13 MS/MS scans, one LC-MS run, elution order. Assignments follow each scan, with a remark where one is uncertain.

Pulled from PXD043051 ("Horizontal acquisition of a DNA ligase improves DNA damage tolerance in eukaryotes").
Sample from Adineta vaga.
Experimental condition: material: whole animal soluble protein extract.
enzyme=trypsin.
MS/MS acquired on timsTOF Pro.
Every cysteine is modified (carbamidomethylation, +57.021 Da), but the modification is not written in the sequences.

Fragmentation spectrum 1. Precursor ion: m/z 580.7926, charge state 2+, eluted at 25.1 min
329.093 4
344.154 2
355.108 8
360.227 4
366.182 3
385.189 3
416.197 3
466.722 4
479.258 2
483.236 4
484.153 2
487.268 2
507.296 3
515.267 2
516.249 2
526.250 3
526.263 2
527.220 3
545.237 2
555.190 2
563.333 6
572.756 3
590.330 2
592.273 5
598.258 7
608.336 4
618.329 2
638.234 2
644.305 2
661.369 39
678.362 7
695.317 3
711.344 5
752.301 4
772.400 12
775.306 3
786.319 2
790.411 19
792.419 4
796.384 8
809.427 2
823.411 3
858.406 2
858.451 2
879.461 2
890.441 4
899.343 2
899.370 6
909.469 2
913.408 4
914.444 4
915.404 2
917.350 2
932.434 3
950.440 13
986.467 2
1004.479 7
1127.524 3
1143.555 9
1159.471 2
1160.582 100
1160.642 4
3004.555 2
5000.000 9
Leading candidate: RNPDDIFQR (90%)
Chemical formula: C49H77N17O16
Mass error: -2.4 ppm
Share of listed intensity explained: 37%
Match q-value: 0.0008
Fragment annotation: 563.333: y4, 678.362: y5, 890.441: y7, 1004.479: y8, 483.236: b4, 598.258: b5, 711.344: b6, 858.406: b7, 986.467: b8, 1160.582: precursor

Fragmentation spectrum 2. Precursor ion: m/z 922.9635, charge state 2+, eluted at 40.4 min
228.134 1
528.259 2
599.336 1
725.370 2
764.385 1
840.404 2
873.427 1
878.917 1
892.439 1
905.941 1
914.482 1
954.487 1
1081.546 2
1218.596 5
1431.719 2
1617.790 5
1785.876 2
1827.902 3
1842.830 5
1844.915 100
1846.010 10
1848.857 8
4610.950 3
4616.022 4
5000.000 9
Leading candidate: VQWNVHQLDLNEGHR (90%)
Chemical formula: C80H121N27O24
Mass error: +2.5 ppm
Share of listed intensity explained: 71%
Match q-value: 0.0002
Fragment annotation: 725.370: y6, 840.404: y7, 1081.546: y9, 1218.596: y10, 1431.719: y12, 1617.790: y13, 873.427: y14²⁺, 228.134: b2, 528.259: b4, 764.385: b6, 892.439: b7, 1844.915: precursor

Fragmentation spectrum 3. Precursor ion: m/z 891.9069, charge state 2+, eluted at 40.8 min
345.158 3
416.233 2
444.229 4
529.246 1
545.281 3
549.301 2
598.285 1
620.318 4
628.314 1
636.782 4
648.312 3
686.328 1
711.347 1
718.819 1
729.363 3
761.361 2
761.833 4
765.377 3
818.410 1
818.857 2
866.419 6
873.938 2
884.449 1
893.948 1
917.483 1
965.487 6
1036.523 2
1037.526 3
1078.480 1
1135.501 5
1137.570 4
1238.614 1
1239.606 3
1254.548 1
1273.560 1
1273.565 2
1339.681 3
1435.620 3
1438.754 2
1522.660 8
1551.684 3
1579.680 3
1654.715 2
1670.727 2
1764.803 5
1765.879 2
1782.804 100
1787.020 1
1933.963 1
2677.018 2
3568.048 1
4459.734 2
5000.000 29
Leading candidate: LFSYHGWMYQEHGK (90%)
Chemical formula: C84H111N21O21S
Mass error: +0.5 ppm
Share of listed intensity explained: 56%
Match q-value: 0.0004
Fragment annotation: 761.361: y6, 1078.480: y8, 1135.501: y9, 636.782: y10²⁺, 1435.620: y11, 1522.660: y12, 761.833: y12²⁺, 648.312: b5, 1579.680: b12, 818.857: b13²⁺, 1254.548: y10-H2O, 620.318: a5, 1551.684: a12, 1782.804: precursor

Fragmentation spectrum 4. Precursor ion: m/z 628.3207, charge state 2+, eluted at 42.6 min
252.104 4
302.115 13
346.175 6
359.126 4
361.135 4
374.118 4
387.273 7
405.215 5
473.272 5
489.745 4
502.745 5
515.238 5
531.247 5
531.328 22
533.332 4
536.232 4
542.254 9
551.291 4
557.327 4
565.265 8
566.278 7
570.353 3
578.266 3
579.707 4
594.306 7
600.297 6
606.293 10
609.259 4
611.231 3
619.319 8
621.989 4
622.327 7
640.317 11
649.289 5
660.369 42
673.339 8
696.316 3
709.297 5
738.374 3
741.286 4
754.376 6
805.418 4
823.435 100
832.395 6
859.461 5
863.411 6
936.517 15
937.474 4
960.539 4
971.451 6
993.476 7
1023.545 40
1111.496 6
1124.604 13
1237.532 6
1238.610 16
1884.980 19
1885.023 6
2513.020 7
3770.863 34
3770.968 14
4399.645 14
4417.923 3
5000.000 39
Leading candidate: MTSIYEGSIVR (99%)
Chemical formula: C54H90N14O18S
Mass error: -0.8 ppm
Share of listed intensity explained: 41%
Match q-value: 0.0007
Fragment annotation: 387.273: y3, 531.328: y5, 660.369: y6, 823.435: y7, 936.517: y8, 1023.545: y9, 1124.604: y10, 805.418: y7-H2O, 302.115: b3-H2O, 578.266: b5-H2O, 619.319: precursor-H2O²⁺

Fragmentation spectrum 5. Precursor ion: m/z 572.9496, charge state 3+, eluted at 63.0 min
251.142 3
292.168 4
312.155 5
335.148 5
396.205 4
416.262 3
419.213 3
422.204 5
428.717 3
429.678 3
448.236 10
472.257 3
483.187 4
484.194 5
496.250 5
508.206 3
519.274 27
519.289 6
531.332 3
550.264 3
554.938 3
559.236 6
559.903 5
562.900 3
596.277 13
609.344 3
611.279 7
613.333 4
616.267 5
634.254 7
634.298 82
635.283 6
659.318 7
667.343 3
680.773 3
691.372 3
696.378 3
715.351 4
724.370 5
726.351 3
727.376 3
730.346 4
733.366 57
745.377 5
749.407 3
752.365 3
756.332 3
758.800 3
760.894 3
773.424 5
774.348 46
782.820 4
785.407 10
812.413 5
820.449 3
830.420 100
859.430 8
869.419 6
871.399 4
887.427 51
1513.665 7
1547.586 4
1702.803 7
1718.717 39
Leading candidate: YKYGFDIPVDAICR (99%)
Chemical formula: C79H117N19O22S
Mass error: -4.2 ppm
Share of listed intensity explained: 64%
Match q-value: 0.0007
Fragment annotation: 335.148: y2, 448.236: y3, 519.274: y4, 634.298: y5, 733.366: y6, 830.420: y7, 472.257: y8²⁺, 292.168: b2, 659.318: b5, 774.348: b6, 887.427: b7, 715.351: y6-H2O, 812.413: y7-H2O, 756.332: b6-H2O, 869.419: b7-H2O, 859.430: a7, 312.155: PVD internal, 483.187: YGFD internal

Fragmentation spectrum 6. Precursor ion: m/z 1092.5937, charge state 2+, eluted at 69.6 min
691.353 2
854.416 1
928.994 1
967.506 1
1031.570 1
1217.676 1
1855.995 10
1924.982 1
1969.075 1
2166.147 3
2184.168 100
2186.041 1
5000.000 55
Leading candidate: TNIPHQYISITSNVDQILK (90%)
Chemical formula: C97H158N26O31
Mass error: +6.5 ppm
Share of listed intensity explained: 66%
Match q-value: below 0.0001
Fragment annotation: 1217.676: y11, 1855.995: y16, 1969.075: y17, 691.353: b6, 854.416: b7, 967.506: b8, 1924.982: b17, 2184.168: precursor

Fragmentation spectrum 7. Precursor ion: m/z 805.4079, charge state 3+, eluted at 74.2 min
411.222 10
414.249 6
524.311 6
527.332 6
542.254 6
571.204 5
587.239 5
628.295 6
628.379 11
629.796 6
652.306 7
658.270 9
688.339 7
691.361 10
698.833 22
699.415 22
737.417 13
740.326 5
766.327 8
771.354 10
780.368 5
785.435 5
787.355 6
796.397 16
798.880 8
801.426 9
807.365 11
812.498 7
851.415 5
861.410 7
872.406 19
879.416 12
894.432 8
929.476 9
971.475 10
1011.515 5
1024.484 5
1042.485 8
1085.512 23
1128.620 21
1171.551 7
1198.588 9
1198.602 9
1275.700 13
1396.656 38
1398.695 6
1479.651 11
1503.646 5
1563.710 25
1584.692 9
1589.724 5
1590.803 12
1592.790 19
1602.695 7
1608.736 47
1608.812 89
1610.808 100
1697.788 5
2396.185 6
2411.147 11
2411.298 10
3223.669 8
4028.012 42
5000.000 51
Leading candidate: HYDVHNLYGWSETLATLPAAR (45%); alternatively HYDVHNLYGWSETIATLPAAR (45%)
These differ only by I and L, which have the same mass.
Fragment annotation for the first candidate: 414.249: y4, 527.332: y5, 628.379: y6, 699.415: y7, 812.498: y8, 766.327: b6, 879.416: b7, 1042.485: b8, 1602.695: b13, 861.410: b7-H2O, 1024.484: b8-H2O, 1584.692: b13-H2O, 1697.788: b14-H2O, 851.415: a7

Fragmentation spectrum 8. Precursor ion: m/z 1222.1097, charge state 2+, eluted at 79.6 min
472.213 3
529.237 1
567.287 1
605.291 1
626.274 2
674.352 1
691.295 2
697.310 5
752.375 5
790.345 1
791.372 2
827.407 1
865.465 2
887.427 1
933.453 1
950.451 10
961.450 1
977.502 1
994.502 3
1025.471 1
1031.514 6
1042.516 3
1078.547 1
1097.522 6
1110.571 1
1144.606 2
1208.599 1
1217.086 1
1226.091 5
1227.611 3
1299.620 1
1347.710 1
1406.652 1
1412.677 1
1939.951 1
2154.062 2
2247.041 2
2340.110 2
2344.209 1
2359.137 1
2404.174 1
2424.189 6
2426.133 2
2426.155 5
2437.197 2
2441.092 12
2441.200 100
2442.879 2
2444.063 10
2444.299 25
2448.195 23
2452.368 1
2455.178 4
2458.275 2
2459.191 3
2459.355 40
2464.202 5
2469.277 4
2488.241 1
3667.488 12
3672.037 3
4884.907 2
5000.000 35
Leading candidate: LQSEFAQQVITTFPGVAYQCR (90%)
Chemical formula: C109H167N29O33S
Mass error: +1.9 ppm
Share of listed intensity explained: 9%
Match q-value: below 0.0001
Fragment annotation: 626.274: y4, 697.310: y5, 950.451: y8, 1097.522: y9, 1299.620: y11, 605.291: b5, 1031.514: b9, 1144.606: b10

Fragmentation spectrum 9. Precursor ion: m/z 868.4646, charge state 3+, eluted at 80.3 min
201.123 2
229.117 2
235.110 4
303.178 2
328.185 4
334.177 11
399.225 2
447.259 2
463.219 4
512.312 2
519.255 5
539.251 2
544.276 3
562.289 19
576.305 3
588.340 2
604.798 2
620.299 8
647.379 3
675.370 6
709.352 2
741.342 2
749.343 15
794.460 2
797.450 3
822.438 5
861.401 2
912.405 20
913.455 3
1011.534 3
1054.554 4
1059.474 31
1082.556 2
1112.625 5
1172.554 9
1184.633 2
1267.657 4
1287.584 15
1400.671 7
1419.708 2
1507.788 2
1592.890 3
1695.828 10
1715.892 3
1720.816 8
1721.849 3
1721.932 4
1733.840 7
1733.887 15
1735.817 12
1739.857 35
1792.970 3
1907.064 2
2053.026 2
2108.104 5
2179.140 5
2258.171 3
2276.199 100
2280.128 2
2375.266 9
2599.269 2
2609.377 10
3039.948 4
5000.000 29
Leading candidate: DLVPASDLAEGLLNNVDRPPVKDR (90%)
Chemical formula: C112H187N33O38
Mass error: +0.2 ppm
Share of listed intensity explained: 29%
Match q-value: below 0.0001
Fragment annotation: 1592.890: y14, 1721.932: y15, 1792.970: y16, 2108.104: y19, 1054.554: y19²⁺, 2179.140: y20, 2276.199: y21, 2375.266: y22, 229.117: b2, 328.185: b3, 2258.171: y21-H2O, 201.123: a2

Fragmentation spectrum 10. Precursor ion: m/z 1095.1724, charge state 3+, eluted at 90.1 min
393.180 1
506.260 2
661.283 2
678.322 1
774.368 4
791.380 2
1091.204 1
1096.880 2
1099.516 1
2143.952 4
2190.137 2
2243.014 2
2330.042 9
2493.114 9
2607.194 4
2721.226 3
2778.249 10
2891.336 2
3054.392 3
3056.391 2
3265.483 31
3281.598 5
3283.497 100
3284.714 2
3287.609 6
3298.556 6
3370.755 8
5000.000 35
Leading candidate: QTYLGDLYSVNWMEDSDAEDISKESLFK (90%)
Chemical formula: C145H215N33O52S
Mass error: +1.2 ppm
Share of listed intensity explained: 58%
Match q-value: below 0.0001
Fragment annotation: 2143.952: y18, 2243.014: y19, 2330.042: y20, 2493.114: y21, 2721.226: y23, 2778.249: y24, 2891.336: y25, 3054.392: y26, 393.180: b3, 506.260: b4, 661.283: b6-NH3, 774.368: b7-NH3, 3283.497: precursor

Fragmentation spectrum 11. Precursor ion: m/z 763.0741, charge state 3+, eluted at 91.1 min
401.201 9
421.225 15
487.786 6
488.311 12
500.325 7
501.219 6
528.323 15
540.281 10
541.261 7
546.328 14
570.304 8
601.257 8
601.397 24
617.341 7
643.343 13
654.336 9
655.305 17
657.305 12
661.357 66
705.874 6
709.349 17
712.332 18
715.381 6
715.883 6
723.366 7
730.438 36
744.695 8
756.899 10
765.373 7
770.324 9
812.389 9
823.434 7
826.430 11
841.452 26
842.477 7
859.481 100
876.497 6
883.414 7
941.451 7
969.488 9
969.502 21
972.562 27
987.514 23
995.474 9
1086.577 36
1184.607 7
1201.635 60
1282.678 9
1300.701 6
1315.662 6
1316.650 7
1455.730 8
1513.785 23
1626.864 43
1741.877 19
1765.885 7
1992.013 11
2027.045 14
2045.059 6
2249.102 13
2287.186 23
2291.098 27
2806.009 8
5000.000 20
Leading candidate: FLATLDPTQVNDIEELEVIK (99%)
Chemical formula: C103H167N23O35
Mass error: +0.4 ppm
Share of listed intensity explained: 63%
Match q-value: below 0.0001
Fragment annotation: 488.311: y4, 601.397: y5, 730.438: y6, 859.481: y7, 972.562: y8, 1201.635: y10, 1300.701: y11, 1626.864: y14, 1741.877: y15, 2027.045: y18, 546.328: b5, 661.357: b6, 987.514: b9, 1086.577: b10, 1315.662: b12, 1184.607: y10-NH3, 1282.678: y11-H2O, 705.874: y12-H2O²⁺, 756.899: y13-NH3²⁺, 528.323: b5-H2O, 643.343: b6-H2O, 841.452: b8-H2O, 969.502: b9-H2O, 401.201: ATLD internal, 501.219: EELE internal, 540.281: PTQVN internal, 655.305: PTQVND internal

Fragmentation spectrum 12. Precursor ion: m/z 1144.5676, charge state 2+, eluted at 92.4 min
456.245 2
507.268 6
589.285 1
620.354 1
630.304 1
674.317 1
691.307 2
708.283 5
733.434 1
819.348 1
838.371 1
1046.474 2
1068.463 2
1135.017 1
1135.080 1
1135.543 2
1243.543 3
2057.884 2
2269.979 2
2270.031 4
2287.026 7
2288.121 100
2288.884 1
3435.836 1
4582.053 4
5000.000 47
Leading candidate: KYGDEDPQLWIQALSYFSK (60%)
Fragment annotation: 708.283: b6, 1046.474: b9, 1135.543: precursor-H2O²⁺, 2288.121: precursor

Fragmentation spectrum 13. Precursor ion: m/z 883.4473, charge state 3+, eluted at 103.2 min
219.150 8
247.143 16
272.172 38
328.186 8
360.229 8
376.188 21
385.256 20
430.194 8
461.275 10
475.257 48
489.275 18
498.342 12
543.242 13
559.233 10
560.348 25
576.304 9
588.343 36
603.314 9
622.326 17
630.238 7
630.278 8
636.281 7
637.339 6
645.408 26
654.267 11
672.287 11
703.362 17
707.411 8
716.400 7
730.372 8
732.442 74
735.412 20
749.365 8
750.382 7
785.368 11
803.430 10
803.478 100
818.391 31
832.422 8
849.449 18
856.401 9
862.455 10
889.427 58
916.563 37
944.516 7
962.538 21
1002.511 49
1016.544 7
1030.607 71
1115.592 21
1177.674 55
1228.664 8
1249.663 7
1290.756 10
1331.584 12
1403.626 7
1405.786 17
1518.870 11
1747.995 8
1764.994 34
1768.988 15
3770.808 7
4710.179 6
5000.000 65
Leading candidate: (ac)-ALSNDELACVYAALILADDNVDIK (90%)
Chemical formula: C115H186N28O41S
Mass error: +5.6 ppm
Share of listed intensity explained: 24%
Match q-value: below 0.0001
Fragment annotation: 588.343: y5, 703.362: y6, 818.391: y7, 889.427: y8, 1002.511: y9, 1115.592: y10, 1228.664: y11, 543.242: b5, 672.287: b6, 785.368: b7, 856.401: b8, 654.267: b6-H2O, 1331.584: b12-H2O, 1403.626: b13-NH3, 328.186: VDI internal, 430.194: LSND internal
Likely also present: VFIDLFNLASFLIPR [z=2] - 247.143: b2, 272.172: y2, 360.229: b3, 385.256: y3, 475.257: b4, 498.342: y4, 645.408: y5, 732.442: y6, 735.412: b6, 803.478: y7, 849.449: b7, 916.563: y8, 962.538: b8, 1030.607: y9, 1177.674: y10, 1290.756: y11, 1405.786: y12, 1518.870: y13